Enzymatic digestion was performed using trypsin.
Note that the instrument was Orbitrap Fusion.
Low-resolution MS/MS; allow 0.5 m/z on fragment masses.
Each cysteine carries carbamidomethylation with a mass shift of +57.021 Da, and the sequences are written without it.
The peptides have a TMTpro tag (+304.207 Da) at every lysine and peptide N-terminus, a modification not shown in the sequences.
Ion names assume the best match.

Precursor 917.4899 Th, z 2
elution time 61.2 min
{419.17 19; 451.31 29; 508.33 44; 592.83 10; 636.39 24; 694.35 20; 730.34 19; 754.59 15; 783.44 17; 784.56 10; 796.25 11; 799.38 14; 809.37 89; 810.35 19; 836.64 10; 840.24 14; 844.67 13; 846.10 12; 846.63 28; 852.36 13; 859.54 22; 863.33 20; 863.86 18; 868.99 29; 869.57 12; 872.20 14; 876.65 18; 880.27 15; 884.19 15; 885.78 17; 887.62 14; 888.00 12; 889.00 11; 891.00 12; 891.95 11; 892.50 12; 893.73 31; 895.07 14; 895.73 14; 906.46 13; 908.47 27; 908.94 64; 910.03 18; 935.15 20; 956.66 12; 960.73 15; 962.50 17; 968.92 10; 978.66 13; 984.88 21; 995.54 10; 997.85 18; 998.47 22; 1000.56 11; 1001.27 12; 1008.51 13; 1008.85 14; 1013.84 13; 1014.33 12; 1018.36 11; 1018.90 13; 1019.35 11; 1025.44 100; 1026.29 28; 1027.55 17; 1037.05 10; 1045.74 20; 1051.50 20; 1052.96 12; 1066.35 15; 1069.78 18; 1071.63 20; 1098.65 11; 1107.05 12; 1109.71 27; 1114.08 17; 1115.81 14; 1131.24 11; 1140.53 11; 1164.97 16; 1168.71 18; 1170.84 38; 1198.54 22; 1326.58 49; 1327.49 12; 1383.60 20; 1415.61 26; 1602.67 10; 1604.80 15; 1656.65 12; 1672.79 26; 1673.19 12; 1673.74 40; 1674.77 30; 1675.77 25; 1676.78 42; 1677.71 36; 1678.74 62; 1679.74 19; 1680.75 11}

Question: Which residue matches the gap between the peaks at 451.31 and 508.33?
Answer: gap=57.02; residue=glycine (G); residue mass=57.02

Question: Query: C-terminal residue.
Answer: K, lysine.

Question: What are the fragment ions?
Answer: 451.31 is y1 +K, 508.33 is y2 +G, 636.39 is y3 +Q, 783.44 is y4 +F, 1025.44 is y6 +NQ, 1140.53 is y7 +D, 1415.61 is y9 +FQ, 419.17 is b1 +N, 694.35 is b3 +FQ, 809.37 is b4 +D, 1051.50 is b6 +NQ, 1198.54 is b7 +F, 1326.58 is b8 +Q, 1383.60 is b9 +G, 1008.51 is y6-NH3, 908.47 is precursor-H2O++, 784.56 is y4 13C, 810.35 is b4 13C, 1026.29 is y6 13C, 1327.49 is b8 13C

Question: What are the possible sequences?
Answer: NFQDNQFQGK 99%

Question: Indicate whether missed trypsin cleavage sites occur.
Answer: Missed cleavages: none.

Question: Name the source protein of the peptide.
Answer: Lipocalin 2 (LCN2, H9H4D4), residues 80 to 89; the same sequence is also encoded elsewhere (other genes: 1).